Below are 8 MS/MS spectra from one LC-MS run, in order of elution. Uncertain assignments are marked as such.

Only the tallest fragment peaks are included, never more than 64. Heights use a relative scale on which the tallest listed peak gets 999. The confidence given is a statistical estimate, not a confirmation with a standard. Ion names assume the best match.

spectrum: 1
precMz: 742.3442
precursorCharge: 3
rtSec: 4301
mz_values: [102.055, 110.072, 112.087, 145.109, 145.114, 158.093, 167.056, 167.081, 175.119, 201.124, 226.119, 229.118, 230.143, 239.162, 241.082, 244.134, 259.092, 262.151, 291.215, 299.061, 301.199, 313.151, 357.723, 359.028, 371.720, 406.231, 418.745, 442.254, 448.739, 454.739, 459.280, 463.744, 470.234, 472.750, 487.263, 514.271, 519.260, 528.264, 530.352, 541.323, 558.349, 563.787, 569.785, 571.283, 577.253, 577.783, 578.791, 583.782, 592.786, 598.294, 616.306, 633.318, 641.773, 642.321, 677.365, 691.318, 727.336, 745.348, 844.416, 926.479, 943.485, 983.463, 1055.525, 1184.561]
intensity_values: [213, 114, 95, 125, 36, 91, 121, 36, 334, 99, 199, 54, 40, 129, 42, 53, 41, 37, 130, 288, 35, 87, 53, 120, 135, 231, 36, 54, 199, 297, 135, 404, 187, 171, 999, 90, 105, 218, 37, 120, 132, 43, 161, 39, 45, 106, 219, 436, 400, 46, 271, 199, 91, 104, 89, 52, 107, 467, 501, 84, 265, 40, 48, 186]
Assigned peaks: 175.119 (y1 +R), 262.151 (y2 +S), 487.263 (y4 +PQ), 244.134 (y4++), 616.306 (y5 +E), 745.348 (y6 +E), 844.416 (y7 +V), 943.485 (y8 +V), 459.280 (b3 +(itraq4)-ASR), 230.143 (b3++), 558.349 (b4 +V), 371.720 (b6++ +PS), 577.253 (b9++ +S(ph)DE), 641.773 (b10++ +E), 158.093 (y1-NH3), 470.234 (y4-NH3), 598.294 (y5-H2O), 727.336 (y6-H2O), 442.254 (b3-NH3), 541.323 (b4-NH3), 406.231 (b7-H3PO4++), 926.479 (b8-H3PO4), 463.744 (b8-H3PO4++), 1055.525 (b9-H3PO4), 528.264 (b9-H3PO4++), 1184.561 (b10-H3PO4), 592.786 (b10-H3PO4++), 642.321 (b11-H3PO4++), 530.352 (a4), 201.124 (internal EV-CO), 226.119 (internal PQ), 229.118 (internal EV), 241.082 (internal EE-H2O), 259.092 (internal EE), 313.151 (internal PQS), 102.055 (Imm-E), 112.087 (Imm-R-NH3), 145.109 (whole tag)
Interpretation: (itraq4)-ASRVPSS(ph)DEEVVEEPQSR 0.95; (itraq4)-ASRVPS(ph)SDEEVVEEPQSR 0.05
Modified residues: an iTRAQ 4-plex tag on the N-terminus and phosphorylation on S7; Explained intensity: 67%; Backbone bonds with an ion: 11 of 17; Stretches of unproven order: A1-R3, P5-S6, S7-E9, P15-Q16

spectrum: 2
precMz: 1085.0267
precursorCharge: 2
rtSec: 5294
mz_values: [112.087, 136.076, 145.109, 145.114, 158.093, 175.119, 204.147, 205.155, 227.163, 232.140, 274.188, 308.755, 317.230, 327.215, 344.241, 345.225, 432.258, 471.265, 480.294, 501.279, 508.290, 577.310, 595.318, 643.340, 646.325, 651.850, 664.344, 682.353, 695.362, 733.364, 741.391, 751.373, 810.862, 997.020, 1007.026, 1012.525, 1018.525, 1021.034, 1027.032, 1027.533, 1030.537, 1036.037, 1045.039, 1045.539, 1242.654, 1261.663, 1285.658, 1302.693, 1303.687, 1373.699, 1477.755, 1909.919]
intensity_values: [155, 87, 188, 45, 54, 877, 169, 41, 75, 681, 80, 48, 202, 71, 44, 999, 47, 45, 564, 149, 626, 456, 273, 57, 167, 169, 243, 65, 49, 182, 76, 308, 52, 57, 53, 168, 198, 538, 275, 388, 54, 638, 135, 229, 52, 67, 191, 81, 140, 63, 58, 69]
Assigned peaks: 175.119 (y1 +R), 274.188 (y2 +V), 432.258 (y4 +SA), 232.140 (b1 +(itraq4)-S), 345.225 (b2 +L), 508.290 (b3 +Y), 595.318 (b4 +S), 682.353 (b5 +S), 158.093 (y1-NH3), 501.279 (y5-H2O), 1302.693 (y13-H2O), 1303.687 (y13-NH3), 651.850 (y13-H2O++), 695.362 (y14-H3PO4++), 327.215 (b2-H2O), 577.310 (b4-H2O), 664.344 (b5-H2O), 751.373 (b6-H3PO4), 204.147 (a1), 317.230 (a2), 480.294 (a3), 1036.037 (precursor-H3PO4++), 112.087 (Imm-R-NH3), 136.076 (Imm-Y), 145.109 (whole tag)
Interpretation: (itraq4)-SLYSSS(ph)PGGAYVTRSSAVR 0.60; (itraq4)-SLYSSSPGGAYVTRS(ph)SAVR 0.15; (itraq4)-SLYSSSPGGAYVTRSS(ph)AVR 0.10; (itraq4)-SLYSSSPGGAYVT(ph)RSSAVR 0.05

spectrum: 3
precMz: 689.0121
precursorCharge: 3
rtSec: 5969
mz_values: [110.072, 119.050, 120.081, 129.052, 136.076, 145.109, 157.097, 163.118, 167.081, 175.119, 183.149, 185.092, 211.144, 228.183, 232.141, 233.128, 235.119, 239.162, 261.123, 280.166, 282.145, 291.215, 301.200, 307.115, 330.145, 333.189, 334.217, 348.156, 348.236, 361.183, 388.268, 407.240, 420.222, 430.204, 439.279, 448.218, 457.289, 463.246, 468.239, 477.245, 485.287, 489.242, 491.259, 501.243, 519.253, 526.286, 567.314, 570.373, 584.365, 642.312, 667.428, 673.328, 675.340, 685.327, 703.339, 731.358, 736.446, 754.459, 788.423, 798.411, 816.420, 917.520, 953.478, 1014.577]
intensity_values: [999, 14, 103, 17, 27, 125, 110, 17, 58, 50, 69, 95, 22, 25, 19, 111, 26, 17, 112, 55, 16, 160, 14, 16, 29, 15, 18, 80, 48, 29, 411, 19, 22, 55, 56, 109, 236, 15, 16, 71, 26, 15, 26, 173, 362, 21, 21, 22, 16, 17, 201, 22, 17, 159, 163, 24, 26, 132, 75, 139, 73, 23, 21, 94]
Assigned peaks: 291.215 (y1 +K(itraq4)), 388.268 (y2 +P), 232.141 (b1 +(itraq4)-S), 361.183 (b2 +E), 448.218 (b3 +S), 519.253 (b4 +A), 703.339 (b6 +PS), 816.420 (b7 +L), 953.478 (b8 +H), 477.245 (b8++), 457.289 (y3-H3PO4), 570.373 (y4-H3PO4), 667.428 (y5-H3PO4), 334.217 (y5-H3PO4++), 754.459 (y6-H3PO4), 917.520 (y7-H3PO4), 1014.577 (y8-H3PO4), 673.328 (y10-NH3++), 430.204 (b3-H2O), 501.243 (b4-H2O), 685.327 (b6-H2O), 798.411 (b7-H2O), 468.239 (b8-H2O++), 333.189 (a2), 420.222 (a3), 491.259 (a4), 675.340 (a6), 788.423 (a7), 157.097 (internal PS-CO), 167.081 (internal PS-H2O), 183.149 (internal PL-CO), 185.092 (internal PS), 211.144 (internal PL), 233.128 (internal PY-CO), 235.119 (internal HP), 261.123 (internal PY), 330.145 (internal PYS-H2O), 348.156 (internal PYS), 110.072 (Imm-H), 136.076 (Imm-Y), 145.109 (whole tag)
Interpretation: (itraq4)-SESAPSLHPYSPLS(ph)PK(itraq4) 0.99
Modified residues: an iTRAQ 4-plex tag on the N-terminus, phosphorylation on S14 and an iTRAQ 4-plex tag on K16; Explained intensity: 88%; Backbone bonds with an ion: 9 of 15; Stretches of unproven order: P5-S6, P9-S14

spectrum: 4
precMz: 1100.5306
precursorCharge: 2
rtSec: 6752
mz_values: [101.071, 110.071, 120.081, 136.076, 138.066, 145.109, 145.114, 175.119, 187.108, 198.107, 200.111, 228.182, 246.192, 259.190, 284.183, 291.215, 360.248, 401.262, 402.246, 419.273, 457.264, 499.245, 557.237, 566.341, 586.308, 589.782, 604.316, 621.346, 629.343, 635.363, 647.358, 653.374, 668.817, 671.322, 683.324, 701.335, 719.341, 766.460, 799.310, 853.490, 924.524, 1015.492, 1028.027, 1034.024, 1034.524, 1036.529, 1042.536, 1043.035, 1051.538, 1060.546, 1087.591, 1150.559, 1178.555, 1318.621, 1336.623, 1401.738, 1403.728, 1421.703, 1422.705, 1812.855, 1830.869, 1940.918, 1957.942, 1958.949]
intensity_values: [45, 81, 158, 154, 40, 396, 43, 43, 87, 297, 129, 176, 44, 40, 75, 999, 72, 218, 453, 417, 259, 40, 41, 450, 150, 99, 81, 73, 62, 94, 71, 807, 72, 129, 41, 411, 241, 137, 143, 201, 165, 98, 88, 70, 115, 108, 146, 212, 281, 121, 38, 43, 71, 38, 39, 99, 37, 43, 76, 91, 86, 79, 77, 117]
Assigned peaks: 291.215 (y1 +K(itraq4)), 419.273 (y2 +Q), 566.341 (y3 +F), 653.374 (y4 +S), 766.460 (y5 +I), 853.490 (y6 +S), 924.524 (y7 +A), 1087.591 (y8 +Y), 1401.738 (y11 +LSN), 799.310 (b5), 557.237 (b8++ +LSN), 401.262 (y2-H2O), 402.246 (y2-NH3), 635.363 (y4-H2O), 457.264 (b3-H3PO4), 586.308 (b4-H3PO4), 701.335 (b5-H3PO4), 1015.492 (b8-H3PO4), 1178.555 (b9-H3PO4), 589.782 (b9-H3PO4++), 1336.623 (b11-H3PO4), 668.817 (b11-H3PO4++), 360.248 (a2), 1051.538 (precursor-H3PO4++), 101.071 (Imm-Q), 120.081 (Imm-F), 136.076 (Imm-Y), 145.109 (whole tag)
Interpretation: (itraq4)-RSS(ph)EDLSNYASISFQK(itraq4) 0.60; (itraq4)-RS(ph)SEDLSNYASISFQK(itraq4) 0.35; (itraq4)-RSSEDLS(ph)NYASISFQK(itraq4) 0.05

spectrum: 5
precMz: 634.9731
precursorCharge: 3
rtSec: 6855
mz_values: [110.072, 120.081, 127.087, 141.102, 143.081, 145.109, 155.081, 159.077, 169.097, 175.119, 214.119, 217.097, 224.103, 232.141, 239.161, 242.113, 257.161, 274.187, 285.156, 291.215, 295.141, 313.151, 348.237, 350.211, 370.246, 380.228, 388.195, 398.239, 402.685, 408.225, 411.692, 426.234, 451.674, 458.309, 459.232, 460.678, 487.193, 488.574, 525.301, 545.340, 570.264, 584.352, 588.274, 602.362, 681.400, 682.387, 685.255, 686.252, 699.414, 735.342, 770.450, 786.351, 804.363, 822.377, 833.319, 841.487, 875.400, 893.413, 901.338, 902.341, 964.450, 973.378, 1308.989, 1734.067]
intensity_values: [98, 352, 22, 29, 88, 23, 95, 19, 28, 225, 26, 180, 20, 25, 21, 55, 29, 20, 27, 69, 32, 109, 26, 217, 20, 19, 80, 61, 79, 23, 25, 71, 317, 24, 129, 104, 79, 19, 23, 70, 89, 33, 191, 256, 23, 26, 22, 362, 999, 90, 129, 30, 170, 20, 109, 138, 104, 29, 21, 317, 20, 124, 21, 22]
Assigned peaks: 175.119 (y1 +R), 274.187 (y2 +V), 458.309 (y4 +AL), 545.340 (y5 +S), 602.362 (y6 +G), 699.414 (y7 +P), 350.211 (y7++), 770.450 (y8 +A), 841.487 (y9 +A), 232.141 (b1 +(itraq4)-S), 686.252 (b5), 833.319 (b6 +F), 257.161 (y2-NH3), 370.246 (y3-NH3), 584.352 (y6-H2O), 681.400 (y7-H2O), 682.387 (y7-NH3), 388.195 (b3-H3PO4), 459.232 (b4-H3PO4), 588.274 (b5-H3PO4), 735.342 (b6-H3PO4), 822.377 (b7-H3PO4), 902.341 (b7-H2O), 893.413 (b8-H3PO4), 973.378 (b8-H2O), 964.450 (b9-H3PO4), 127.087 (internal PG-CO), 141.102 (internal AP-CO), 143.081 (internal AA), 155.081 (internal PG), 159.077 (internal SA), 169.097 (internal AP), 214.119 (internal AAA), 224.103 (internal PGS-H2O), 242.113 (internal PGS), 285.156 (internal AAAA), 313.151 (internal APGS), 426.234 (internal PGSAL), 525.301 (internal PGSALV), 120.081 (Imm-F), 145.109 (whole tag)
Interpretation: (itraq4)-SSS(ph)AEFSAAAAPGSALVR 0.55; (itraq4)-SS(ph)SAEFSAAAAPGSALVR 0.45

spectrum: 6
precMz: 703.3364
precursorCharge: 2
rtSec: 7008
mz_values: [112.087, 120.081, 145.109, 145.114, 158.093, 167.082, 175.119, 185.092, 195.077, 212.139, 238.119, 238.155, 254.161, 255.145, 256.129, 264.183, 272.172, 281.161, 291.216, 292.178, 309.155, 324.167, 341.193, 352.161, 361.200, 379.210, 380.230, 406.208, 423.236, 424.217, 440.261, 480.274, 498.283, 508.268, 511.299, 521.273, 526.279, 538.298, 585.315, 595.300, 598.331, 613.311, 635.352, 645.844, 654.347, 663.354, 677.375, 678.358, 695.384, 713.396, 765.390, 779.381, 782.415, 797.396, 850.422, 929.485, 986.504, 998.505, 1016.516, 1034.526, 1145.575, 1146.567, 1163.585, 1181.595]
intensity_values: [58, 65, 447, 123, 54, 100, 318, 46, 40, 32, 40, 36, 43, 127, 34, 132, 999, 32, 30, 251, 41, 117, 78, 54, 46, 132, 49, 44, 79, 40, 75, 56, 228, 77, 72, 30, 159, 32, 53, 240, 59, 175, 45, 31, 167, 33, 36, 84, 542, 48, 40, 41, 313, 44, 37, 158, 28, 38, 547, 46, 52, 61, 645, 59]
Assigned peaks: 175.119 (y1 +R), 272.172 (y2 +P), 292.178 (b1 +(itraq4)-F), 379.210 (b2 +S), 526.279 (b3 +F), 613.311 (b4 +S), 797.396 (b6 +PS), 158.093 (y1-NH3), 254.161 (y2-H2O), 255.145 (y2-NH3), 341.193 (y3-H3PO4), 440.261 (y4-H3PO4), 511.299 (y5-H3PO4), 598.331 (y6-H3PO4), 695.384 (y7-H3PO4), 782.415 (y8-H3PO4), 929.485 (y9-H3PO4), 1016.516 (y10-H3PO4), 361.200 (b2-H2O), 508.268 (b3-H2O), 595.300 (b4-H2O), 779.381 (b6-H2O), 850.422 (b7-H2O), 264.183 (a1), 498.283 (a3), 585.315 (a4), 654.347 (precursor-H3PO4++), 167.082 (internal SP-H2O), 185.092 (internal SP), 238.119 (internal PSA-H2O), 256.129 (internal PSA), 112.087 (Imm-R-NH3), 120.081 (Imm-F), 145.109 (whole tag)
Interpretation: (itraq4)-FSFSPSAVS(ph)PR 0.99
Modified residues: an iTRAQ 4-plex tag on the N-terminus and phosphorylation on S9; Explained intensity: 74%; Backbone bonds with an ion: 7 of 10; Stretches of unproven order: P5-S6, A7-S9

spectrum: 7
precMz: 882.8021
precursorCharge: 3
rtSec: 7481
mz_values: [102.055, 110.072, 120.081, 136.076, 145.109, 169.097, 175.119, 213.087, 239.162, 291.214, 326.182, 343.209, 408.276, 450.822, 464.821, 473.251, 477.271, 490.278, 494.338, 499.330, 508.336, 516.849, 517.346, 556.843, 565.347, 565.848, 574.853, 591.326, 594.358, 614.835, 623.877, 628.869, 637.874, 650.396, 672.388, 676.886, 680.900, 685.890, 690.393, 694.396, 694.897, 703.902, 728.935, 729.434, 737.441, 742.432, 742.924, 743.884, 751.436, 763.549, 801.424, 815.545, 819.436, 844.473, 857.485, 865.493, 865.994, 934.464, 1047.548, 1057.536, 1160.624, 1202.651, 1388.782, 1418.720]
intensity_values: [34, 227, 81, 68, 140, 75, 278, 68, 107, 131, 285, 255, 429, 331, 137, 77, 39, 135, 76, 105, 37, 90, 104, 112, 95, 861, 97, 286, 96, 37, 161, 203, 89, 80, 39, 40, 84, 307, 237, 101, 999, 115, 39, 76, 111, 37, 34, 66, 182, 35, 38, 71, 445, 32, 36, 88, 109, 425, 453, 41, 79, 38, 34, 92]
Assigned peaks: 175.119 (y1 +R), 343.209 (y3 +PA), 490.278 (y4 +F), 591.326 (y5 +T), 690.393 (y6 +V), 819.436 (y7 +E), 934.464 (y8 +D), 1047.548 (y9 +L), 1160.624 (y10 +I), 1418.720 (y13 +GSN), 614.835 (b7++), 743.884 (b10++ +GSN), 326.182 (y3-NH3), 473.251 (y4-NH3), 672.388 (y6-H2O), 801.424 (y7-H2O), 815.545 (b4-H3PO4), 408.276 (b4-H3PO4++), 464.821 (b5-H3PO4++), 508.336 (b6-H3PO4++), 565.848 (b7-H3PO4++), 594.358 (b8-H3PO4++), 637.874 (b9-H3PO4++), 1388.782 (b10-H3PO4), 694.897 (b10-H3PO4++), 751.436 (b11-H3PO4++), 865.493 (b13-H3PO4++), 169.097 (internal PA), 102.055 (Imm-E), 120.081 (Imm-F), 145.109 (whole tag), 865.994 (b13-H3PO4++ M+1)
Interpretation: (itraq4)-K(itraq4)K(itraq4)GS(ph)ISDGSNILDEVTFPAR 0.98
Modified residues: an iTRAQ 4-plex tag on the N-terminus, an iTRAQ 4-plex tag on K1, an iTRAQ 4-plex tag on K2 and phosphorylation on S4; Explained intensity: 67%; Backbone bonds with an ion: 10 of 19; Stretches of unproven order: K1-D7, G8-N10, P18-A19

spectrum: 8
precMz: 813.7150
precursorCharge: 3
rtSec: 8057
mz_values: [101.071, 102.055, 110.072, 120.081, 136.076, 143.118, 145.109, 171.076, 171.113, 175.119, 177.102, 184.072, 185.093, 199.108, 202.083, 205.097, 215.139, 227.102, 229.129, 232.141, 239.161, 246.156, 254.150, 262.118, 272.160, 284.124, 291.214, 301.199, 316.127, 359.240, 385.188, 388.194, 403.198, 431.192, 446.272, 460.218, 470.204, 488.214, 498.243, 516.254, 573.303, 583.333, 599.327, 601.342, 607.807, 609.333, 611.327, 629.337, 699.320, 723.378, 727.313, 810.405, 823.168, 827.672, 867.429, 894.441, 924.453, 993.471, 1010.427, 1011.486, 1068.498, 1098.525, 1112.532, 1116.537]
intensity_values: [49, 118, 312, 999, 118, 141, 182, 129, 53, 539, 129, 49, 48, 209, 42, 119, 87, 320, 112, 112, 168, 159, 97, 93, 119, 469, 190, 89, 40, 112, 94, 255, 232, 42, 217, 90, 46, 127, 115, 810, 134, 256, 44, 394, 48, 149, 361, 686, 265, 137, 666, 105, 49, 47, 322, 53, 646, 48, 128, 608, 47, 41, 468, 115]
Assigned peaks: 175.119 (y1 +R), 246.156 (y2 +A), 359.240 (y3 +L), 446.272 (y4 +S), 609.333 (y5 +Y), 723.378 (y6 +N), 810.405 (y7 +S), 867.429 (y8 +G), 924.453 (y9 +G), 1011.486 (y10 +S), 1112.532 (y11 +T), 232.141 (b1 +(itraq4)-S), 727.313 (b5), 1010.427 (b8 +PEG), 229.129 (y2-NH3), 993.471 (y10-H2O), 388.194 (b3-H3PO4), 516.254 (b4-H3PO4), 629.337 (b5-H3PO4), 1116.537 (b10-H3PO4), 699.320 (a5), 143.118 (internal GL-CO), 171.113 (internal GL), 177.102 (internal GF-CO), 184.072 (internal SN-H2O), 199.108 (internal PE-CO), 202.083 (internal SN), 205.097 (internal GF), 215.139 (internal LT), 227.102 (internal PE), 254.150 (internal GLT-H2O), 262.118 (internal GFG), 272.160 (internal GLT), 284.124 (internal PEG), 316.127 (internal GGSN), 431.192 (internal PEGF), 488.214 (internal PEGFG), 101.071 (Imm-Q), 102.055 (Imm-E), 120.081 (Imm-F), 136.076 (Imm-Y), 145.109 (whole tag)
Interpretation: (itraq4)-SSS(ph)QIPEGFGLTSGGSNYSLAR 0.75; (itraq4)-SS(ph)SQIPEGFGLTSGGSNYSLAR 0.25

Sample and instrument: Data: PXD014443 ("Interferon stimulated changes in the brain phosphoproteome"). Sample origin: Mus musculus. The study asks how type I interferon (IFN-α) changes protein phosphorylation in the brain. Primary mouse microglia and astrocytes were treated with IFN-α for 0, 5, 15 and 30 min, and cerebella of transgenic GIFN39 mice with brain-targeted IFN-α production were compared with wild-type mice. Conditions were multiplexed with isobaric labels, and peptides were split into phospho-enriched and non-phosphorylated populations with HILIC fractionation. Urea/thiourea lysis, reduction/alkylation, trypsin digestion, 4-plex iTRAQ labelling, phosphopeptide enrichment into single, multi and non-phosphorylated pools, offline HILIC fractionation (10 fractions), DDA on Q Exactive Plus. The sample: material: primary astrocytes; extract: singly phosphorylated peptides; fraction: 2. Digestion of the proteins employed trypsin.